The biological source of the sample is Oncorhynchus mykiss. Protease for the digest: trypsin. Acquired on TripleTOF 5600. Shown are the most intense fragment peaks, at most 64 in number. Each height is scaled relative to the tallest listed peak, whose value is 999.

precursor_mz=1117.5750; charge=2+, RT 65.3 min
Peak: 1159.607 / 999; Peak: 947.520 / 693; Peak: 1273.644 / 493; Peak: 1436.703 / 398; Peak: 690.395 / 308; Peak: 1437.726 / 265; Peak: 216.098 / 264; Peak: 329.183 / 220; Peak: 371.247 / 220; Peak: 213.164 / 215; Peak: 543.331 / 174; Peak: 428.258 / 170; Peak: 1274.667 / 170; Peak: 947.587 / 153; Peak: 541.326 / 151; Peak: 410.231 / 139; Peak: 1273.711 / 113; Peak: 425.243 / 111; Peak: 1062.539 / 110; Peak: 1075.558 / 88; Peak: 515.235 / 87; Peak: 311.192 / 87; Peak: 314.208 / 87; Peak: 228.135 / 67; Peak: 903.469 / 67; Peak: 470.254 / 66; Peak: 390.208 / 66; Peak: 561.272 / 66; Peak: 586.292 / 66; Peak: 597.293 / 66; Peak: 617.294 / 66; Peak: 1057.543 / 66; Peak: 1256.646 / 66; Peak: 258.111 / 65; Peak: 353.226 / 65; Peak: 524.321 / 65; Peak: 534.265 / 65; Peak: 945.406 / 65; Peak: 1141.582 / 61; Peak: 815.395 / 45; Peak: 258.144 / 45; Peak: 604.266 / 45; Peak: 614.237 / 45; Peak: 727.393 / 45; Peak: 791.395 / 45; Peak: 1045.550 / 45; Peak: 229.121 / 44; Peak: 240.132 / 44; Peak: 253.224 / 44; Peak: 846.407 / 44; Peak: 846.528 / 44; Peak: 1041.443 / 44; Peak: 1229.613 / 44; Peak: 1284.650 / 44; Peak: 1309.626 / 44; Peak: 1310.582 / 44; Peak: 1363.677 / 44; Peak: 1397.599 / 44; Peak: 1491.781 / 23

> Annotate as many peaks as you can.
int. TN at 216.10, int. NI at 228.14, int. TGV-H2O at 240.13, int. TGV at 258.14, b3 at 314.21, int. ITN at 329.18, y3-H2O at 353.23, y3 at 371.25, y4-NH3 at 425.24, b4 at 428.26, b5 at 541.33, y5 at 543.33, int. PDTGVF at 617.29, y6 at 690.40, b7 at 727.39, y9 at 947.52, y10-NH3 at 1045.55, b10-H2O at 1057.54, y10 at 1062.54, b10 at 1075.56, y11-H2O at 1141.58, y11 at 1159.61, y12-NH3 at 1256.65, y12 at 1273.64, y13 at 1436.70

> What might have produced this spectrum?
VITNIGEAYNPDTGVFTAPVR
Match confidence: high

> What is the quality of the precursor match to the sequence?
We calculate m/z 1117.5762, so the error is -1.1 ppm.